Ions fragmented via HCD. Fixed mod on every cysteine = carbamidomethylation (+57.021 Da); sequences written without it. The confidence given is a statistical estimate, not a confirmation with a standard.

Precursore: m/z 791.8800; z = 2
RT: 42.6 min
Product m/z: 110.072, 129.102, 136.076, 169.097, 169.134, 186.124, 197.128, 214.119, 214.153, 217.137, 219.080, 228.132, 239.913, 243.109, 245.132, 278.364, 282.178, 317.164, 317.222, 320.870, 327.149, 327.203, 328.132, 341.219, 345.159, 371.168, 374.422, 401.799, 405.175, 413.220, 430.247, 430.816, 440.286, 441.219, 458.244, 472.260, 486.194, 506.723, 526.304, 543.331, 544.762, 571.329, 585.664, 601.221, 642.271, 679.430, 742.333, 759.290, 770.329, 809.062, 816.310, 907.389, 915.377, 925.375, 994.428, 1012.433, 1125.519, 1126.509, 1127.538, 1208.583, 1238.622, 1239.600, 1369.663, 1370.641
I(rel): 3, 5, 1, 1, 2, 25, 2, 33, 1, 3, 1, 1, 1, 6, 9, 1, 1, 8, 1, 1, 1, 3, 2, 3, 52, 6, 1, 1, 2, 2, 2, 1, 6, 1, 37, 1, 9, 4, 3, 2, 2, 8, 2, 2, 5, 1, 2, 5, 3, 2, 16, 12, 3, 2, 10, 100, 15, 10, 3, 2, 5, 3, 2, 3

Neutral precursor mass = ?
Using (m/z − 1.00728) × 2, the mass is 1581.745 Da.

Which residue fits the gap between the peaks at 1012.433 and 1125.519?
The peaks are 113.086 apart, matching leucine or isoleucine (L/I) with residue mass 113.084.

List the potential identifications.
NVMLLPVGSADDGAHS [near certain]

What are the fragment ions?
243.109,y(2)
371.168,y(4)
486.194,y(5)
601.221,y(6)
759.290,y(8)
816.310,y(9)
915.377,y(10)
1012.433,y(11)
506.723,y(11)(2+)
1125.519,y(12)
214.119,b(2)
345.159,b(3)
458.244,b(4)
571.329,b(5)
994.428,y(11)-H2O
327.149,b(3)-H2O
328.132,b(3)-NH3
441.219,b(4)-NH3
186.124,a(2)
317.164,a(3)
430.247,a(4)
543.331,a(5)
169.134,internal PV-CO
197.128,internal PV
217.137,internal ML-CO
245.132,internal ML
110.072,Imm-H

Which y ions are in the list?
y2, y4, y5, y6, y8, y9, y10, y11 and y12.

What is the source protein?
Cytosolic non-specific dipeptidase (CNDP2, Q96KP4), residues 431 to 446.